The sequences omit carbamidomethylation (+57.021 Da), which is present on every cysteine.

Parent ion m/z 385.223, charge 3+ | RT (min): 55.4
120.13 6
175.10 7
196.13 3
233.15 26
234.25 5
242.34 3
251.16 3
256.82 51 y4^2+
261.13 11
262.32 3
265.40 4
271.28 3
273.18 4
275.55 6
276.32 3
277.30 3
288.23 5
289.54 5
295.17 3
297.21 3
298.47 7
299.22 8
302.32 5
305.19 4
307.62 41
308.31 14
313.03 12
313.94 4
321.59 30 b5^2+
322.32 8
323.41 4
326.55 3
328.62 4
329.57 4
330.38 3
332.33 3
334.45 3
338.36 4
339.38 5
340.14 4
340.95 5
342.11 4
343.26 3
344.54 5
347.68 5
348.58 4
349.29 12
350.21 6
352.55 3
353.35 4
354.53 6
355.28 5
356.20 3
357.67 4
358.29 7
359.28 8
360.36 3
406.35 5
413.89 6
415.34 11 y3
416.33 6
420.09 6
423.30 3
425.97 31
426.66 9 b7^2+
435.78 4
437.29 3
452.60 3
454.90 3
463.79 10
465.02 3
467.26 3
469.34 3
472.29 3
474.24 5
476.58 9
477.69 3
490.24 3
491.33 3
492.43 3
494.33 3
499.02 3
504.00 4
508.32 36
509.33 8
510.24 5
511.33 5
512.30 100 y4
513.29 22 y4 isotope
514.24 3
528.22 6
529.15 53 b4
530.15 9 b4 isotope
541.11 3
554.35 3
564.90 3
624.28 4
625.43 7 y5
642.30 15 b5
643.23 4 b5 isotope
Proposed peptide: M(+15.99)R(+10.01)TNLPIFK(+8.01), confident
Modified residues: oxidation on M1, a heavy SILAC label on R2 and a heavy SILAC label on K9
Monoisotopic mass: 1152.6444 Da
Backbone bonds with an ion: 4 of 8
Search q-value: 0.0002
Taxon: Homo sapiens
Observed mass: 1152.647 Da

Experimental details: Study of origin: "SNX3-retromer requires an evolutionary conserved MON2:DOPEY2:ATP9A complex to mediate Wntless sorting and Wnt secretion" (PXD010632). In terms of species, the sample is from Homo sapiens. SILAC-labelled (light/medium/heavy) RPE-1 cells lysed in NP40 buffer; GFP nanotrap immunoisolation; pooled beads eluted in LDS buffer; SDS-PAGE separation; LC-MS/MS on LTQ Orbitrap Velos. The sample: strain: RPE-1; material: cell lysate; extract: GFP nanotrap immunoprecipitation; silac channels: GFP (light), GFP-SNX3 (medium), GFP-SNX12 (heavy). Proteolytic enzyme: trypsin. Data were collected with CID fragmentation on LTQ Orbitrap Velos. MS2 resolution: low (0.5 m/z tolerance).